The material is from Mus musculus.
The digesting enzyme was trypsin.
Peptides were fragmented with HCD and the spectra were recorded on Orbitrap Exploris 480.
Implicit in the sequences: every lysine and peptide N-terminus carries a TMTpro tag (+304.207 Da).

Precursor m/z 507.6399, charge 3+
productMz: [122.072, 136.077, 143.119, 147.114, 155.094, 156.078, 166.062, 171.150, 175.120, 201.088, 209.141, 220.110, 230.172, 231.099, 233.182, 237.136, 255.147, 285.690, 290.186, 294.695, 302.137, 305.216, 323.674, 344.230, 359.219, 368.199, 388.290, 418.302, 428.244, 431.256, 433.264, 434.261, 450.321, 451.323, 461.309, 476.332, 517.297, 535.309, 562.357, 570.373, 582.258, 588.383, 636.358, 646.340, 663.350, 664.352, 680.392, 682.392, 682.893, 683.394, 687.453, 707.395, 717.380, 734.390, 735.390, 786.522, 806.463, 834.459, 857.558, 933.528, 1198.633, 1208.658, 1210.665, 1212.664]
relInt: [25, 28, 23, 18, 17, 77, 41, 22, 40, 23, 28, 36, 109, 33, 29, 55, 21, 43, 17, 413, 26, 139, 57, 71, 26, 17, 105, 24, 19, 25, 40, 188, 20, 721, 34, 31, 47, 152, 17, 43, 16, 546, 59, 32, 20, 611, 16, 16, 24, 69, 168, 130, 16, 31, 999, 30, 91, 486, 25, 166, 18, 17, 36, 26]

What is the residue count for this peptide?
8 residues long.

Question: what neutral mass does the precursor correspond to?
1519.898 Da, which is the difference m/z − 1.00728 multiplied by 3.

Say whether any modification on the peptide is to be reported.
No reportable modification.

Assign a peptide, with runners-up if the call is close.
* ETEAVVHK - 0.99

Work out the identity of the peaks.
mz,ion
201.09,internal EA
209.14,internal VH-CO
231.10,internal TE
237.14,internal VH
294.70,y2++
302.14,internal TEA
305.22,tag ion
344.23,y3++
434.26,b1
451.32,y1
517.30,b2-H2O
535.31,b2
570.37,y2-H2O
588.38,y2
636.36,a3
646.34,b3-H2O
664.35,b3
687.45,y3
707.40,a4
717.38,b4-H2O
735.39,b4
786.52,y4
806.46,a5
834.46,b5
857.56,y5
933.53,b6

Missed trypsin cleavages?
None present.